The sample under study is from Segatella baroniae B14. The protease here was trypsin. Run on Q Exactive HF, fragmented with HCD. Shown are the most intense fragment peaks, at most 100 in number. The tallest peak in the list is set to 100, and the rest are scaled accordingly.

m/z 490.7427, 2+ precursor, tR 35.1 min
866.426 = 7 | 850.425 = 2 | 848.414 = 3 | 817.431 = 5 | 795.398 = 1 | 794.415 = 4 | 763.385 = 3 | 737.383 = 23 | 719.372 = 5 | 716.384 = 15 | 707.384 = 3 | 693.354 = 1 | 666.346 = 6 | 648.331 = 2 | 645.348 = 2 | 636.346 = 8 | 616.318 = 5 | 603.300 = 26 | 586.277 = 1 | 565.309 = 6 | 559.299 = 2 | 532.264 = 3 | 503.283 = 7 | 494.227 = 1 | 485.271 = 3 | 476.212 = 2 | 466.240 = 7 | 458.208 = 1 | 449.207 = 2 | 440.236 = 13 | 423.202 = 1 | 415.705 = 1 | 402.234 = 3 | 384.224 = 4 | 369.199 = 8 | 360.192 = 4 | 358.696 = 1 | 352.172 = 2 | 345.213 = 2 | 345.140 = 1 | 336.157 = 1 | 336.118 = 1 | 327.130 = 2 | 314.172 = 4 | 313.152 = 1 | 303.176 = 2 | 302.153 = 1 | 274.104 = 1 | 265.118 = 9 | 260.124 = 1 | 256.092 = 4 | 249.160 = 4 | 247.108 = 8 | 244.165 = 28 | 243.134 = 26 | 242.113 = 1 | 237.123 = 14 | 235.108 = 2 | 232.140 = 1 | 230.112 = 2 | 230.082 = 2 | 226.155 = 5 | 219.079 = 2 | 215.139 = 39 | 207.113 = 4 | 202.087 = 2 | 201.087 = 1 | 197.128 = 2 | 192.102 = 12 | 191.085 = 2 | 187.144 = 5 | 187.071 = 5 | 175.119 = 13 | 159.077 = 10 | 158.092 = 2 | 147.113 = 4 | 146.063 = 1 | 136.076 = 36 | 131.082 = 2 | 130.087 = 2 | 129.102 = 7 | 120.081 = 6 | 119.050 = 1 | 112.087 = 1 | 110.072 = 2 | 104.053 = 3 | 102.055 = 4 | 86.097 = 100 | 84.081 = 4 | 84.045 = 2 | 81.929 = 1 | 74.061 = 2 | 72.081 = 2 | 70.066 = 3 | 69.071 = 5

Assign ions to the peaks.
136.076 [immonium Y]; 175.119 [y1]; 159.077 [a2]; 636.346 [y6]; 466.240 [y4]; 565.309 [y5]; 187.071 [b2]; 794.415 [y8]; 256.092 [b3-H2O]; 707.384 [y7]; 303.176 [y3]; 72.081 [immonium V]; 327.130 [b4-H2O]; 158.092 [y1-NH3]; 274.104 [b3]; 112.087 [immonium R-NH3]; 345.140 [b4]

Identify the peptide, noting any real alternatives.
- DASAAVYGAR (prob. 99%)
Probably mixed in: IEAYTGTPK/2 at m/z 490.26, with 147.113 [y1]; 243.134 [b2]; 244.165 [y2]; 314.172 [b3]; 345.213 [y3]; 402.234 [y4]; 503.283 [y5]; 666.346 [y6]; 737.383 [y7]; 866.426 [y8]